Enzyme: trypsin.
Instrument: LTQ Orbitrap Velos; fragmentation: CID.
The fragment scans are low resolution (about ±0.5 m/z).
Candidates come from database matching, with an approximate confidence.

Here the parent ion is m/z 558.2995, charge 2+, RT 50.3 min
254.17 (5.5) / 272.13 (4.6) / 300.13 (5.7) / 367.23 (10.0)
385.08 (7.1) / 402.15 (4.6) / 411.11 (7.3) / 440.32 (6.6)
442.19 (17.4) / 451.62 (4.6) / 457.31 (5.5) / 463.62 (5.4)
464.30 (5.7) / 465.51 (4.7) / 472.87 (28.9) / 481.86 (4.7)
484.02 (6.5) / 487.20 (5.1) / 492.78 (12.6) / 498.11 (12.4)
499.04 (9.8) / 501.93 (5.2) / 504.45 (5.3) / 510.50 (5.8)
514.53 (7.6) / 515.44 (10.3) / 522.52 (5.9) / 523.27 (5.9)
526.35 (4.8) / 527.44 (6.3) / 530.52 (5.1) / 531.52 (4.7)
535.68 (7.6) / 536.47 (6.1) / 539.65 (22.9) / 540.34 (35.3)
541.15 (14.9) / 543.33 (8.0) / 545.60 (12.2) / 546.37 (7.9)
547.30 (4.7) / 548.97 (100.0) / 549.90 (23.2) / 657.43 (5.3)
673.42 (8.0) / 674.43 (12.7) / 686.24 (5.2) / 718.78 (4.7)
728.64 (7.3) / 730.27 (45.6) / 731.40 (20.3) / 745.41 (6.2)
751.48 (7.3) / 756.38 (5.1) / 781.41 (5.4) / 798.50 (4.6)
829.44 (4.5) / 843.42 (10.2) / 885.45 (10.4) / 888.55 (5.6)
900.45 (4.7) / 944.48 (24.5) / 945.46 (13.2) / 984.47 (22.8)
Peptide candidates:
1. AVEAAGGTVEVI: 0.99
Chemical formula: C48H82N12O18
Precursor mass error: -2.3 ppm
Explained intensity: 29%
Backbone bonds with an ion: 8 of 11
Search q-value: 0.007
Order not fixed by the main ion series: A1-V2, G6-T8
Assigned peaks: 272.13 a3, 300.13 b3, 442.19 b5, 548.97 precursor-H2O^2+, 657.43 b8, 674.43 y7, 745.41 y8, 756.38 b9, 798.50 y9-H2O, 885.45 b10, 945.46 y10, 984.47 b11